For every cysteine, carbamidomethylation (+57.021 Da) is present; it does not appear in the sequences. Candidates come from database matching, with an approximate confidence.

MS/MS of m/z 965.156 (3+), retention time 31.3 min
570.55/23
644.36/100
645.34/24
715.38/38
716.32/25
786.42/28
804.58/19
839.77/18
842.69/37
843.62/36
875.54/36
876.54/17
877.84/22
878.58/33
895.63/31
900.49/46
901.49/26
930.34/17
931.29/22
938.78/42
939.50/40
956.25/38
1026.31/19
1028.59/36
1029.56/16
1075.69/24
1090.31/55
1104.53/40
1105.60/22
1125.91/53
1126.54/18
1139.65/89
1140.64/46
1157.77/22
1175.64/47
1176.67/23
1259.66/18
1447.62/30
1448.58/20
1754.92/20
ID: ALEEEFGVSAAAPVAVAAAPAAGGAAPAAEEK
Confidence in the match: probable
Modifications: none
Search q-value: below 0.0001
Protein: Large ribosomal subunit protein bL12 (rplL, A0A0U3G159)
Residues: 26-57
Organism: Eubacterium limosum
Fragment ions:
570.55 y13^2+
644.36 y6
645.34 y6 M+1
715.38 y7
786.42 y8
842.69 b18^2+
875.54 b8
876.54 b8 M+1
877.84 b19^2+
895.63 y21^2+
900.49 y10
901.49 y10 M+1
931.29 y22^2+
1026.31 b23^2+
1090.31 b25^2+
1104.53 b11
1105.60 b11 M+1
1125.91 b26^2+
1139.65 y13
1140.64 y13 M+1
1175.64 b12
1176.67 b12 M+1
1754.92 b19

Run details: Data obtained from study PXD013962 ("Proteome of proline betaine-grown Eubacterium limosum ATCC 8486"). Sample organism: Eubacterium limosum. Sample details: strain: ATCC 8486; material: cells; medium: defined medium with 50 mM proline betaine; treatment: growth substrate proline betaine. For digestion, trypsin was used. Instrument: Orbitrap Fusion. Fragment tolerance: 0.5 m/z.